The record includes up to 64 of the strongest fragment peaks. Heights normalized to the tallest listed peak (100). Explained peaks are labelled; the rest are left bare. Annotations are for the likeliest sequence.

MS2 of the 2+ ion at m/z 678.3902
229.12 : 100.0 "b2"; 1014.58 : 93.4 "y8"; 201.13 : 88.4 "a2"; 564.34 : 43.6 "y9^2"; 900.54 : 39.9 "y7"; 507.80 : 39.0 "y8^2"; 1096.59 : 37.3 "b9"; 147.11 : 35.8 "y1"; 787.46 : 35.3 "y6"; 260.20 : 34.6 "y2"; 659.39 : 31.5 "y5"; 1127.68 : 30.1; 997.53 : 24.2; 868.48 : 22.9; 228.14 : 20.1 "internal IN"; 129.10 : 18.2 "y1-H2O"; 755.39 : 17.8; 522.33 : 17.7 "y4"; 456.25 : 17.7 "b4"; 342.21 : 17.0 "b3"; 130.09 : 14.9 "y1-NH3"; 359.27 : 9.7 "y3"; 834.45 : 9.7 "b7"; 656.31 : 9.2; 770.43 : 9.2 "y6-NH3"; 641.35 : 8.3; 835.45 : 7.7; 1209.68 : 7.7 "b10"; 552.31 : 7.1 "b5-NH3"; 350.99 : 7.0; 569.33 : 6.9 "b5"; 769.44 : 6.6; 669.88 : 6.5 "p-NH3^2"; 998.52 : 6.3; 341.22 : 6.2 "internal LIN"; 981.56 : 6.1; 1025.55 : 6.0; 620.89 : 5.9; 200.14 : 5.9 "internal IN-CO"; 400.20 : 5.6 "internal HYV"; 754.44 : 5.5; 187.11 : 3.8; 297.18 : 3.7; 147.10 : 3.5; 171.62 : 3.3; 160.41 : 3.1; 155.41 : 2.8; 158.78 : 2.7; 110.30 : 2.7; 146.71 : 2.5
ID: DLINLQHYVIK
Estimated confidence: confident
Modifications: none
Elemental formula: C63H102N16O17
Precursor mass error: +3.7 ppm
Share of listed intensity explained: 80%
Backbone bonds with an ion: 9 of 10
Taxon: Homo sapiens
Measured neutral mass: 1354.766 Da

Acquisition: The sample was sourced from Homo sapiens. Method used for fragmentation: HCD.